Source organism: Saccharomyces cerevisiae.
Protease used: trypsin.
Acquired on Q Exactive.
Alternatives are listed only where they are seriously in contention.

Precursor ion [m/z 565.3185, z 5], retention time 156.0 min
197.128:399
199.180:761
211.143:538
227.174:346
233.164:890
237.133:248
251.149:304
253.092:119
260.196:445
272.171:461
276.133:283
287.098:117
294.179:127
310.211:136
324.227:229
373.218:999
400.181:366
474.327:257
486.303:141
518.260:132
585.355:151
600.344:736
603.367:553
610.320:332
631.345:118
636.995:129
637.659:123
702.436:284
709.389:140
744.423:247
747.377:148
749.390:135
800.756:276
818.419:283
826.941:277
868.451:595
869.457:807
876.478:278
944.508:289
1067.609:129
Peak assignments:
b2+ 197.128
y2+ 260.196
int(GND) 287.098
b3+ 310.211
int(PIL) 324.227
int(LGND) 400.181
y4+ 474.327
y5-H2O+ 585.355
y5+ 603.367
int(PILGND) 610.320
y6+ 702.436
b7+ 709.389
y21+++ 800.756
y16++ 944.508
y9+ 1067.609
Sequence: VPILGNDIIHVGYNIHDHLVETIIK, 0.90
Chemical formula: C130H208N34O36 | Monoisotopic mass: 2821.5490 Da | Backbone bonds with an ion: 10 of 24 | Protein: Pentafunctional AROM polypeptide (ARO1, P08566) | Species: Saccharomyces cerevisiae | Precursor neutral mass: 2821.556 Da | Residues the ladder does not order: V1-P2, G5-D7, H10-H16, D17-L19, T22-I23, I24-K25